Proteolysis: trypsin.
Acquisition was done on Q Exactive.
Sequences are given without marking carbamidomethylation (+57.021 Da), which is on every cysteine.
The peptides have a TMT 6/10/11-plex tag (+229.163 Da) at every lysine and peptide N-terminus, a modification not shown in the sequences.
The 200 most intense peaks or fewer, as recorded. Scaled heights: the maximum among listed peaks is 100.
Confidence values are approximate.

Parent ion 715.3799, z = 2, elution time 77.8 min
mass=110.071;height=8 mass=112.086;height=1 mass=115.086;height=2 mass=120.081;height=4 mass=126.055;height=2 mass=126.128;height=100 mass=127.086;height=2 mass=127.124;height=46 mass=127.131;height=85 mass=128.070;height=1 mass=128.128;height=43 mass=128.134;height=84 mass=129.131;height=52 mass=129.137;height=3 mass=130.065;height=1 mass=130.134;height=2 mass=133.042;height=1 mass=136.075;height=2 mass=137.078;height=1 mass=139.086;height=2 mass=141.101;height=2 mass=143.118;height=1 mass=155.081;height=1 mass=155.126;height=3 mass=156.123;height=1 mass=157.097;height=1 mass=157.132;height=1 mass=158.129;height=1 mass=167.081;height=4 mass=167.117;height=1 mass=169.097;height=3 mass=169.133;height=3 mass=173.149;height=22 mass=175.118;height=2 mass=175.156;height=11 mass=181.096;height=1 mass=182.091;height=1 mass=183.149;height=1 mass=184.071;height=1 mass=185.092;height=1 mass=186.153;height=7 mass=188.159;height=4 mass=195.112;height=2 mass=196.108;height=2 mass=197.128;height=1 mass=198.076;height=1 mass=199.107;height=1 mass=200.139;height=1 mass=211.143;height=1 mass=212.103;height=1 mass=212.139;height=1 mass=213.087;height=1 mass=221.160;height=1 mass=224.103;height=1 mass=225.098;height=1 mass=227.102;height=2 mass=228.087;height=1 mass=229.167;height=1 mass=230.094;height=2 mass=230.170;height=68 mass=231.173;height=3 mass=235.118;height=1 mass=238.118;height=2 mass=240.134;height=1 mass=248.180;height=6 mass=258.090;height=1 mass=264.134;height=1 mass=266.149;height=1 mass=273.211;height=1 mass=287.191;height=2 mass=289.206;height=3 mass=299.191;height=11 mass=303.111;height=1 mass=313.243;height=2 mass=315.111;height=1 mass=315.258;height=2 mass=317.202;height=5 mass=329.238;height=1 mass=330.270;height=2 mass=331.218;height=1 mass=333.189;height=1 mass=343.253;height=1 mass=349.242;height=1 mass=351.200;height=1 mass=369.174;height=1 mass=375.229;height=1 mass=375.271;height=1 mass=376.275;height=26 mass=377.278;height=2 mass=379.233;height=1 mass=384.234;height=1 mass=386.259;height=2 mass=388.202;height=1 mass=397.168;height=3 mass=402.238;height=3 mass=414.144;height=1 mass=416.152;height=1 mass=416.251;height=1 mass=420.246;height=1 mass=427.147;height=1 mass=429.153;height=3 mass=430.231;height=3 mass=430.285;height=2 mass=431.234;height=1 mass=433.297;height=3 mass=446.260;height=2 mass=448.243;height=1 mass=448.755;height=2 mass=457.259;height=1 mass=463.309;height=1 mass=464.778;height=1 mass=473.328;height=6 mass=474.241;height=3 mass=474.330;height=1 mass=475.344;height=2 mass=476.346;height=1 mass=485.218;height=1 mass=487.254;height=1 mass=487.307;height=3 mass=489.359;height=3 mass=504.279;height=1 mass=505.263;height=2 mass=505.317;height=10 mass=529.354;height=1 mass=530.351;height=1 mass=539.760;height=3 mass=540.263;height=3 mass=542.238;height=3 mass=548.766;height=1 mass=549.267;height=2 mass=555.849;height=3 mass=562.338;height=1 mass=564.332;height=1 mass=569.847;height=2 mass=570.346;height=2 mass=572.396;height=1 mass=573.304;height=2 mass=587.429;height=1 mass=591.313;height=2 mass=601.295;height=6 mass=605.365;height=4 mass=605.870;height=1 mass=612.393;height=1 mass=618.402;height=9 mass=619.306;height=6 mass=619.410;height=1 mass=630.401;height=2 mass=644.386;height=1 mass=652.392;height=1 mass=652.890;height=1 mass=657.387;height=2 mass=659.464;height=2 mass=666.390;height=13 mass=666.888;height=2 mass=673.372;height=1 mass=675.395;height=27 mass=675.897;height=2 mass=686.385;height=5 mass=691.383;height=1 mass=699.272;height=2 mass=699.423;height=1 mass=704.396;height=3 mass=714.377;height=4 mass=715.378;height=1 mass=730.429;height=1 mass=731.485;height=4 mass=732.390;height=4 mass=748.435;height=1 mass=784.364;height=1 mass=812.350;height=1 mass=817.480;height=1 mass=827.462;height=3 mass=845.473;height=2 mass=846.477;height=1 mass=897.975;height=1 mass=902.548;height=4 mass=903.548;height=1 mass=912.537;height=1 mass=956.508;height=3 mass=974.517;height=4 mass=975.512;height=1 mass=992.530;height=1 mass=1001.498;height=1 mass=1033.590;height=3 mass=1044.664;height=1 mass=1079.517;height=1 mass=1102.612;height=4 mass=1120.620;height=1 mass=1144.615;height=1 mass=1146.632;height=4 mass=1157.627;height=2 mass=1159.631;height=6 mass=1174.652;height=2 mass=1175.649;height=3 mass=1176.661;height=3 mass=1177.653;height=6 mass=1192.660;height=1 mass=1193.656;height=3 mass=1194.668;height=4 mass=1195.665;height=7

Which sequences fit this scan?
S(ph)MGNLLEK (99%)

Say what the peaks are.
376.275,y1 +K
505.317,y2 +E
618.402,y3 +L
731.485,y4 +L
902.548,y6 +GN
1033.590,y7 +M
397.168,b1 +S(ph)
699.272,b4 +MGN
812.350,b5 +L
487.307,y2-H2O
430.231,b2-H3PO4
487.254,b3-H3PO4
601.295,b4-H3PO4
827.462,b6-H3PO4
956.508,b7-H3PO4
369.174,a1
784.364,a5
666.390,parent-H3PO4++
715.378,parent++
303.111,int MGN
230.170,intact tag
126.128,reporter
127.124,reporter
127.131,reporter
128.128,reporter
128.134,reporter
129.131,reporter
129.137,reporter
130.134,reporter
231.173,intact tag 13C
377.278,y1 13C
431.234,b2-H3PO4 13C
619.410,y3 13C
666.888,parent-H3PO4++ 13C
903.548,y6 13C

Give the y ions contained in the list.
y1, y2, y3, y4, y6 and y7.

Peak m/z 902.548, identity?
That's y6 at m/z 902.548, in other words the last 6 residues (GNLLEK), charge 1+.

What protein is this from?
Plakophilin-2 (PKP2, Q99959), residues 251 to 258.